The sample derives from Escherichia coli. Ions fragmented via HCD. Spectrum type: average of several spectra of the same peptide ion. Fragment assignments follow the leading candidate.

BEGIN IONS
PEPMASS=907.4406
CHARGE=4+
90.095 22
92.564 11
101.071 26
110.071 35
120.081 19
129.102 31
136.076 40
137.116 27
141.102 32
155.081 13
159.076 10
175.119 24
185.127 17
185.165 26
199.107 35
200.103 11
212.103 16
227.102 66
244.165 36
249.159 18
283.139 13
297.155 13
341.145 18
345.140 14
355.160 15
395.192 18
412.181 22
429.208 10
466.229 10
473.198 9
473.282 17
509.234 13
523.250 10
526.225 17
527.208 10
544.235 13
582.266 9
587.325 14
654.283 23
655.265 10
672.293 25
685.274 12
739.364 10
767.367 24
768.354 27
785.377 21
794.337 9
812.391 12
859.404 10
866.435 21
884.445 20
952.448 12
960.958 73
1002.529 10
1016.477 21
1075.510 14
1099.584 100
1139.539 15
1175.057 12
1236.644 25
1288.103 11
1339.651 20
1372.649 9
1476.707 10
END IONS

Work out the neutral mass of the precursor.
3625.733 Da; that is (m/z − 1.00728) times 4.

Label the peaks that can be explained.
175.119 (y1 +R), 473.282 (y4 +ALN), 587.325 (y5 +N), 1002.529 (y9), 1099.584 (y10 +P), 1236.644 (y11 +H), 1339.651 (y12 +C), 1476.707 (y13 +H), 812.391 (y14^2 +F), 960.958 (y17^2 +PAE), 1075.510 (y19^2 +TQ), 1139.539 (y21^2 +GA), 1175.057 (y22^2 +A), 1288.103 (y24^2 +PE), 200.103 (b2 +QA), 429.208 (b5 +TGA), 544.235 (b6 +D), 672.293 (b7 +Q), 785.377 (b8 +L), 884.445 (b9 +V), 952.448 (y17-NH3^2), 1016.477 (y18-NH3^2), 283.139 (b3-H2O), 341.145 (b4-NH3), 412.181 (b5-NH3), 526.225 (b6-H2O), 527.208 (b6-NH3), 654.283 (b7-H2O), 655.265 (b7-NH3), 767.367 (b8-H2O), 768.354 (b8-NH3), 866.435 (b9-H2O), 101.071 (a1), 159.076 (int. TG), 185.127 (int. AL), 199.107 (int. PE-CO), 227.102 (int. PE), 297.155 (int. QPA), 345.140 (int. TGAD), 355.160 (int. PEAG), 395.192 (int. PAPE), 466.229 (int. PAPEA), 523.250 (int. PAPEAG), 582.266 (int. PAEFH), 685.274 (int. PAEFHC), 110.071 (imm(H)), 120.081 (imm(F))

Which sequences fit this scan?
QATGADQLVPAPEAGATQPAEFHCHPSNTINALNR (prob. 99%)